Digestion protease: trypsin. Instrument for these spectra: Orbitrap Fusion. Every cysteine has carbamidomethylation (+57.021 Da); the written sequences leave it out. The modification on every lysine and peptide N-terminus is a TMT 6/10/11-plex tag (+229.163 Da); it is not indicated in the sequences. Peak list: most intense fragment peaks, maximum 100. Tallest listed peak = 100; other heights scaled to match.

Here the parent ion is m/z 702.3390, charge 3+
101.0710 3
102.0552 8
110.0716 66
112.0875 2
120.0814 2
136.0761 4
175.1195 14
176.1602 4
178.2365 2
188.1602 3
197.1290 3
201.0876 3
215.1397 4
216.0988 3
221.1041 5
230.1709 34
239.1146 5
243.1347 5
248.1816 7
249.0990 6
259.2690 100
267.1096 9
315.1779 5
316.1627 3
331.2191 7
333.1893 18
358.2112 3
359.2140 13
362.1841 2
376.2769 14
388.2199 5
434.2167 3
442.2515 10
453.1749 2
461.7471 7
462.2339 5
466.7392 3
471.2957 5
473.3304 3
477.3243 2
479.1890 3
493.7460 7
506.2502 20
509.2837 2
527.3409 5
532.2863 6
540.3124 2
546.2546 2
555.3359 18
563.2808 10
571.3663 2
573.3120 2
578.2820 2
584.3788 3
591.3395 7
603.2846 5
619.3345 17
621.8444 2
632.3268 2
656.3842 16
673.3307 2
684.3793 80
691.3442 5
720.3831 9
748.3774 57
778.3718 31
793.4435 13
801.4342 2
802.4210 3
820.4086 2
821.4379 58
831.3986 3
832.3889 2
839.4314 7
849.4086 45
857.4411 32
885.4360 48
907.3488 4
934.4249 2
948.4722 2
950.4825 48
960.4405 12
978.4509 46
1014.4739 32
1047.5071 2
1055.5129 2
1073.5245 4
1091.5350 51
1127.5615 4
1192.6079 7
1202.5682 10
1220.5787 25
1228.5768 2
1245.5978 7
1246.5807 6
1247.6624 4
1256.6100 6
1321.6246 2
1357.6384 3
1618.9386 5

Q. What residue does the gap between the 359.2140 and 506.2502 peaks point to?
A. Peak-to-peak difference 147.0362; matches methionine (M) with oxidation, residue mass 147.0354.

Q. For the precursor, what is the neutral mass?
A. From (m/z − 1.00728) × 3 we get 2103.995 Da.

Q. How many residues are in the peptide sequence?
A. Number of residues: 16.

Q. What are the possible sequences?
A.
  EM[Oxidation]LEHELEASQTEGTR (confidence 0.99)

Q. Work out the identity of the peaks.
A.
| m/z | ion |
|---|---|
| 175.1195 | y1 |
| 333.1893 | y3 |
| 462.2339 | y4 |
| 563.2808 | y5 |
| 691.3442 | y6 |
| 778.3718 | y7 |
| 849.4086 | y8 |
| 978.4509 | y9 |
| 1091.5350 | y10 |
| 1220.5787 | y11 |
| 1357.6384 | y12 |
| 359.2140 | b1 |
| 506.2502 | b2 |
| 619.3345 | b3 |
| 748.3774 | b4 |
| 885.4360 | b5 |
| 1014.4739 | b6 |
| 1127.5615 | b7 |
| 1256.6100 | b8 |
| 315.1779 | y3-H2O |
| 316.1627 | y3-NH3 |
| 546.2546 | y5-NH3 |
| 673.3307 | y6-H2O |
| 831.3986 | y8-H2O |
| 832.3889 | y8-NH3 |
| 960.4405 | y9-H2O |
| 1073.5245 | y10-H2O |
| 1202.5682 | y11-H2O |
| 442.2515 | b2-CH4SO |
| 555.3359 | b3-CH4SO |
| 684.3793 | b4-CH4SO |
| 821.4379 | b5-CH4SO |
| 434.2167 | b5-H2O(2+) |
| 950.4825 | b6-CH4SO |
| 1192.6079 | b8-CH4SO |
| 331.2191 | a1 |
| 591.3395 | a3 |
| 720.3831 | a4 |
| 857.4411 | a5 |
| 201.0876 | int(EA) |
| 215.1397 | int(LE-CO) |
| 216.0988 | int(SQ) |
| 239.1146 | int(EH-CO) |
| 243.1347 | int(LE) |
| 249.0990 | int(EH-H2O) |
| 267.1096 | int(EH) |
| 101.0710 | imm(Q) |
| 102.0552 | imm(E) |
| 110.0716 | imm(H) |
| 112.0875 | imm(R-NH3) |
| 230.1709 | whole tag |

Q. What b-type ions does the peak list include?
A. b1, b2, b3, b4, b5, b6, b7 and b8.